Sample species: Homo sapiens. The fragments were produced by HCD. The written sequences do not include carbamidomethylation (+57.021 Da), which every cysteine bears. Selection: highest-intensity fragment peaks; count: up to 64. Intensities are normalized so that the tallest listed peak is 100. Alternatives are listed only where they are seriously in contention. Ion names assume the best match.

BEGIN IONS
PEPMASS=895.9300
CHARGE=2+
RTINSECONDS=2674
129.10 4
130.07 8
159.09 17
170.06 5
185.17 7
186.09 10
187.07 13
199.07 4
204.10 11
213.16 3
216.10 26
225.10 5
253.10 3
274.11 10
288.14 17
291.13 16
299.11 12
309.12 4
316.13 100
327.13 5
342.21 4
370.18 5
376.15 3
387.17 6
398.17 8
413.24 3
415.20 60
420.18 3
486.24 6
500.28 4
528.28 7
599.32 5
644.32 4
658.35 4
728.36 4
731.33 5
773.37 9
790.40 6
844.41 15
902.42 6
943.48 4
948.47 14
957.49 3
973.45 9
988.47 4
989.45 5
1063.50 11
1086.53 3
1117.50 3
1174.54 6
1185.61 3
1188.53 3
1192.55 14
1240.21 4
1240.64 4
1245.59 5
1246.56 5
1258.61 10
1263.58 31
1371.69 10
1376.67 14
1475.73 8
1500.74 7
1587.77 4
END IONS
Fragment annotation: 204.10 [y2 +QG], 291.13 [y3 +S], 420.18 [y4 +E], 790.40 [y7 +KEI], 948.47 [y9 +GT], 1063.50 [y10 +D], 1192.55 [y11 +E], 1263.58 [y12 +A], 1376.67 [y13 +I], 1475.73 [y14 +V], 316.13 [b2 +WE], 415.20 [b3 +V], 528.28 [b4 +I], 599.32 [b5 +A], 728.36 [b6 +E], 1258.61 [b11], 1371.69 [b12 +I], 1500.74 [b13 +E], 1587.77 [b14 +S], 186.09 [y2-H2O], 187.07 [y2-NH3], 274.11 [y3-NH3], 773.37 [y7-NH3], 1246.56 [y12-NH3], 288.14 [a2], 185.17 [VI-CO internal], 213.16 [VI internal], 216.10 [SQ internal], 342.21 [EVI internal], 413.24 [EVIA internal], 500.28 [KEIE internal], 159.09 [W immonium]
Sequence: WEVIAEDGTKEIESQG
P(correct): 0.99
Modifications: none
Molecular formula: C77H119N19O30
Theoretical neutral mass: 1789.8370 Da
Share of listed intensity explained: 74%
From protein: Transcription initiation factor TFIID subunit 7-like (TAF7L, Q5H9L4)
Location: 280-295
Precursor neutral mass: 1789.845 Da